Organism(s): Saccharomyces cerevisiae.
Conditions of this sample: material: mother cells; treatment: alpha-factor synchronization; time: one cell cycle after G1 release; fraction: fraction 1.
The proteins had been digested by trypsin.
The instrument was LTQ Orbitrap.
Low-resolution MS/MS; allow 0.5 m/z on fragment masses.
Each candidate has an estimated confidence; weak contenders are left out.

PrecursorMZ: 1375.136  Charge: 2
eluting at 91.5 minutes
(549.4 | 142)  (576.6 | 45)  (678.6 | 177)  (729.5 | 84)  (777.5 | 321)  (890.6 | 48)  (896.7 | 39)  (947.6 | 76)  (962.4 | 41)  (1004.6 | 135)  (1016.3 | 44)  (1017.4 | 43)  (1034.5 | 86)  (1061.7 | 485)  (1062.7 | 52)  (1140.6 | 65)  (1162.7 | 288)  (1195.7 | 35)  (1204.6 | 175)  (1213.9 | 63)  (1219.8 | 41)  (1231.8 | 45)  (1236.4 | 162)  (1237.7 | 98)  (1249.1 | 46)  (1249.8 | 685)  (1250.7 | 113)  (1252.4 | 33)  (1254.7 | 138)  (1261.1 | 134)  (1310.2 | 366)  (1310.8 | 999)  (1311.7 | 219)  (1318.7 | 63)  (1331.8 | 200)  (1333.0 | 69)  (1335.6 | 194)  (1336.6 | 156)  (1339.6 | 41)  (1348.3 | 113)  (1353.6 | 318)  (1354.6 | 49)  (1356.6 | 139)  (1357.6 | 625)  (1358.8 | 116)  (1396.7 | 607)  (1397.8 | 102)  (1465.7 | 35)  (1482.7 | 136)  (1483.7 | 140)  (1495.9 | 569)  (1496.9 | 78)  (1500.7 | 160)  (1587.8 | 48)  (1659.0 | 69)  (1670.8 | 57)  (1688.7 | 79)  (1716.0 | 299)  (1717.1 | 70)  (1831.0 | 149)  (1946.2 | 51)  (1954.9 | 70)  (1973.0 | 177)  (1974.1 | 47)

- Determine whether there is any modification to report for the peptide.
  Modifications to report: none.

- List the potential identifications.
  1. EVIQNYGDDGYVFSTGGGIVESAESR (prob. 0.99)

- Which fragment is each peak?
  - 549.4: y_5
- 678.6: y_6
- 729.5: b_6-H2O
- 777.5: y_7
- 890.6: y_8
- 947.6: y_9
- 1004.6: y_10
- 1034.5: b_9
- 1061.7: y_11
- 1062.7: y_11 isotope
- 1140.6: y_22 2+
- 1162.7: y_12
- 1195.7: y_23-H2O 2+
- 1204.6: y_23 2+
- 1231.8: y_13-H2O
- 1249.8: y_13
- 1250.7: y_13 isotope
- 1254.7: b_11
- 1261.1: y_24 2+
- 1310.8: y_25 2+
- 1335.6: b_12-H2O
- 1353.6: b_12
- 1354.6: b_12 isotope
- 1396.7: y_14
- 1397.8: y_14 isotope
- 1482.7: b_13-H2O
- 1483.7: b_13-NH3
- 1495.9: y_15
- 1496.9: y_15 isotope
- 1500.7: b_13
- 1587.8: b_14
- 1659.0: y_16
- 1670.8: b_15-H2O
- 1688.7: b_15
- 1716.0: y_17
- 1717.1: y_17 isotope
- 1831.0: y_18
- 1954.9: b_19-H2O
- 1973.0: b_19
- 1974.1: b_19 isotope

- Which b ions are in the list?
  b9, b11, b12, b13, b14, b15 and b19.

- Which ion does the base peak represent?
  The annotation at m/z 1310.8 is y_25 2+, which stands for the last 25 residues (VIQNYGDDGYVFSTGGGIVESAESR), charge 2+.

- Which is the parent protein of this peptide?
  Pentafunctional AROM polypeptide (ARO1, P08566), residues 954 to 979.

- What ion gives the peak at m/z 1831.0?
  m/z 1831.0 is assigned as y_18, that is, the last 18 residues (DGYVFSTGGGIVESAESR), charge 1+.